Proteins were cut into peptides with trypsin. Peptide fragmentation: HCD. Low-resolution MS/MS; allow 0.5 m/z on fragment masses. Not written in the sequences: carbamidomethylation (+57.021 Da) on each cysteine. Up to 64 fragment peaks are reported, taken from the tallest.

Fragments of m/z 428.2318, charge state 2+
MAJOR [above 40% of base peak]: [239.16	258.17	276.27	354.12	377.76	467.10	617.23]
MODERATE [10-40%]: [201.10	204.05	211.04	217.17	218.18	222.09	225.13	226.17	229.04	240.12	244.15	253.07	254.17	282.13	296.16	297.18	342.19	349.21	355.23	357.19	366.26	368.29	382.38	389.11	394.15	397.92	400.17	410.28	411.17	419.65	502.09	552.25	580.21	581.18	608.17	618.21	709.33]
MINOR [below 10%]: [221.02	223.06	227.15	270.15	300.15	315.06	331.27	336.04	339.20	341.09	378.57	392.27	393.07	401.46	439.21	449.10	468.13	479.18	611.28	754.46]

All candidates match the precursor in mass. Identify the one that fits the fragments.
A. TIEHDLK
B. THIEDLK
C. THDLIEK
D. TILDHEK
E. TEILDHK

C, sequence THDLIEK. Matched ions (b and y): 4 for A, 7 for B, 11 for C, 6 for D and 4 for E.

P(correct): 0.99
Ion assignments: 211.04 = a2, 221.02 = b2-H2O, 239.16 = b2, 276.27 = y2, 336.04 = b3-H2O, 354.12 = b3, 355.23 = b3 M+1, 377.76 = y6++, 389.11 = y3, 449.10 = b4-H2O, 467.10 = b4, 468.13 = b4 M+1, 502.09 = y4, 580.21 = b5, 617.23 = y5, 618.21 = y5 M+1, 709.33 = b6, 754.46 = y6